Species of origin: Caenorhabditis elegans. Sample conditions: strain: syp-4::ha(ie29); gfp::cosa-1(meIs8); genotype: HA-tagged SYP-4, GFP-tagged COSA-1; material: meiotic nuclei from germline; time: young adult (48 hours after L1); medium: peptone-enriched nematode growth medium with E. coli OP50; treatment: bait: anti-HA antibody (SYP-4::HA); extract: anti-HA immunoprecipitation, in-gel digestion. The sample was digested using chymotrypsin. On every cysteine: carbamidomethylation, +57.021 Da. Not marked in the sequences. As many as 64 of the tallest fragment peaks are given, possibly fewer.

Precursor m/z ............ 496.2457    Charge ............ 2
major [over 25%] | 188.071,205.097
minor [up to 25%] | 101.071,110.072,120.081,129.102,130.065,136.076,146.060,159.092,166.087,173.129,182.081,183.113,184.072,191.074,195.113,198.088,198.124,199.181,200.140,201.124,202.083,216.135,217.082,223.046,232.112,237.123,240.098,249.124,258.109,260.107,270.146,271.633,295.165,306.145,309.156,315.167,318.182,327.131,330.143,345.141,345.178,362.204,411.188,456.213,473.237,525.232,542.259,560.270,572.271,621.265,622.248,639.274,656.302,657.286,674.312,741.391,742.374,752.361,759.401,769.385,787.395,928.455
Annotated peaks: y1 205.097; y2 318.182; b2 216.135; b3 345.178; b4 473.237; b4++ 237.123; b5 560.270; b6 674.312; b7 787.395; b2-H2O 198.124; b4-NH3 456.213; b5-H2O 542.259; b5-H2O++ 271.633; b6-H2O 656.302; b6-NH3 657.286; b7-H2O 769.385; a7 759.401; int. SNL 315.167; int. SEQ-H2O 327.131; int. QSN 330.143; int. SEQ 345.141; Imm-Q 101.071; Imm-W 159.092
Assignment: KSEQSNLW
Chance of being right: 0.99
Lower-ranked matches: n/a
Modified residues: none
Molecular formula: C43H66N12O15
Calculated monoisotopic mass: 990.4771 Da
Matched intensity: 42%
Protein: alpha-1,2-Mannosidase (mans-1, P90787)
Stretches of unproven order: K1-S2